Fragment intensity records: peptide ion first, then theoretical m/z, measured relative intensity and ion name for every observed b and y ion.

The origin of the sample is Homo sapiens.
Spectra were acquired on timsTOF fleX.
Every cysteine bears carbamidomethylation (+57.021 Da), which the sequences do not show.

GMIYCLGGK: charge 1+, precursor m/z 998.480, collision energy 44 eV
302.153 (int. 100) b3
374.240 (int. 70) y4
534.270 (int. 48) y5
625.247 (int. 82) b5
697.334 (int. 74) y6
738.331 (int. 55) b6
795.353 (int. 61) b7
810.418 (int. 80) y7
852.374 (int. 40) b8

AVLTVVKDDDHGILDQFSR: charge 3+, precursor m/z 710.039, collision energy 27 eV
385.245 (int. 36) b4
484.313 (int. 45) b5
537.278 (int. 52) y4
583.381 (int. 26) b6
594.294 (int. 33) y10(2+)
597.312 (int. 41) b11(2+)
625.822 (int. 46) b12(2+)
651.807 (int. 45) y11(2+)
652.305 (int. 68) y5
682.364 (int. 47) b13(2+)
709.321 (int. 26) y12(2+)
738.906 (int. 30) b14(2+)
765.389 (int. 37) y6
773.368 (int. 50) y13(2+)
796.420 (int. 33) b15(2+)
822.902 (int. 33) y14(2+)
872.437 (int. 100) y15(2+)
878.473 (int. 24) y7
922.961 (int. 63) y16(2+)
933.983 (int. 28) b17(2+)
935.495 (int. 21) y8
941.530 (int. 22) b9
979.503 (int. 22) y17(2+)
1056.557 (int. 6) b10
1072.553 (int. 6) y9
1187.580 (int. 33) y10
1302.607 (int. 57) y11
1417.634 (int. 21) y12

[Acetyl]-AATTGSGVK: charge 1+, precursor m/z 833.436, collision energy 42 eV
387.187 (int. 100) b4
390.235 (int. 86) y4
444.209 (int. 73) b5
447.256 (int. 93) y5
531.241 (int. 42) b6
548.304 (int. 73) y6
588.262 (int. 86) b7
649.352 (int. 43) y7
687.331 (int. 83) b8
720.389 (int. 61) y8

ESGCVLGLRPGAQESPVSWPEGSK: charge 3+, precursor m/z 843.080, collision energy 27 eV
493.751 (int. 53) y9(2+)
517.262 (int. 47) y5
533.202 (int. 70) b5
646.286 (int. 59) b6
665.817 (int. 100) y12(2+)
727.856 (int. 33) b14(2+)
771.372 (int. 47) b15(2+)
778.373 (int. 68) y15(2+)
790.373 (int. 34) y7
816.392 (int. 62) b8
856.424 (int. 63) y16(2+)
912.966 (int. 70) y17(2+)
941.476 (int. 87) y18(2+)
972.493 (int. 23) b9
986.494 (int. 44) y9
998.018 (int. 47) y19(2+)
1005.989 (int. 42) b19(2+)

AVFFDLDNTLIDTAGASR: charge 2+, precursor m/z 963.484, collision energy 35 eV
262.151 (int. 75) y2
318.181 (int. 41) b3
333.188 (int. 50) y3
390.210 (int. 40) y4
461.247 (int. 23) y5
465.250 (int. 36) b4
562.294 (int. 22) y6
580.277 (int. 41) b5
677.321 (int. 85) y7
693.361 (int. 55) b6
790.405 (int. 55) y8
808.388 (int. 44) b7
903.489 (int. 9) y9
922.430 (int. 41) b8
1004.537 (int. 100) y10
1136.562 (int. 42) b10
1233.607 (int. 37) y12
1249.646 (int. 7) b11
1346.691 (int. 20) y13

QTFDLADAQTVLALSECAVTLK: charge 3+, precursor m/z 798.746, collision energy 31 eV
361.245 (int. 72) y3
460.313 (int. 71) y4
510.773 (int. 85) y9(2+)
531.350 (int. 57) y5
605.293 (int. 33) b5
676.330 (int. 100) b6
691.381 (int. 57) y6
791.357 (int. 23) b7
820.423 (int. 100) y7
862.394 (int. 54) b8
907.455 (int. 69) y8
990.453 (int. 60) b9
1020.539 (int. 51) y9
1091.500 (int. 19) b10
1091.577 (int. 68) y10
1190.569 (int. 53) b11
1204.661 (int. 53) y11
1303.653 (int. 36) b12
1303.729 (int. 33) y12
1487.774 (int. 18) b14

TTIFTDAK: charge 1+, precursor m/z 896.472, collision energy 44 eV
316.187 (int. 92) b3
434.225 (int. 60) y4
463.255 (int. 18) b4
564.303 (int. 42) b5
581.293 (int. 85) y5
679.330 (int. 43) b6
694.377 (int. 60) y6
750.367 (int. 26) b7
795.425 (int. 100) y7

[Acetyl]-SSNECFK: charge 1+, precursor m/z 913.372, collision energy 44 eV
331.125 (int. 54) b3
454.212 (int. 82) y3
460.167 (int. 27) b4
583.254 (int. 100) y4
620.198 (int. 71) b5
697.297 (int. 54) y5
784.329 (int. 93) y6